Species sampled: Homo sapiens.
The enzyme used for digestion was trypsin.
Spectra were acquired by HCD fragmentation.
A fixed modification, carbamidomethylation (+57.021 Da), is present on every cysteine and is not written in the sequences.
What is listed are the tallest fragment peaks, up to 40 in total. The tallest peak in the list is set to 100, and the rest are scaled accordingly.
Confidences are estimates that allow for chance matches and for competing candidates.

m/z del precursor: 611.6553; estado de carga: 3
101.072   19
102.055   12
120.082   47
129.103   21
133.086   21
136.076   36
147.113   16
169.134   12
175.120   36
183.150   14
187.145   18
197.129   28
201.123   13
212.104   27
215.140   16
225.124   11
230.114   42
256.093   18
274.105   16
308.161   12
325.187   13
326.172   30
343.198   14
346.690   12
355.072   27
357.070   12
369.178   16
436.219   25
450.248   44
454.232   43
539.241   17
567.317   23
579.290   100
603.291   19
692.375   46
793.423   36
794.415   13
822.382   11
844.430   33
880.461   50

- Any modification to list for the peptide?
  Yes, the peptide has cyclisation to pyroglutamate on the N-terminus.

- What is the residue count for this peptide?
  Peptide length = 16 residues.

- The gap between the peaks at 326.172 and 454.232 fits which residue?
  They sit 128.060 apart, and that matches glutamine (Q) (residue mass 128.059).

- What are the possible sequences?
  [-17.0265]-QLTQIDGTLSTIEFQR 99%

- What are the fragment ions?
  175.120 y_1+ +R, 450.248 y_3+ +FQ, 579.290 y_4+ +E, 692.375 y_5+ +I, 346.690 y_5++, 793.423 y_6+ +T, 880.461 y_7+ +S, 225.124 b_2+ +[-17.0265]-QL, 326.172 b_3+ +T, 454.232 b_4+ +Q, 567.317 b_5+ +I, 308.161 b_3-H2O+, 436.219 b_4-H2O+, 197.129 a_2+, 187.145 internal LT-CO, 201.123 internal LS, 212.104 internal TQ-H2O, 215.140 internal LT, 230.114 internal TQ, 256.093 internal DGT-H2O, 274.105 internal DGT, 325.187 internal LTQ-H2O, 343.198 internal LTQ, 101.072 Imm-Q, 102.055 Imm-E, 120.082 Imm-F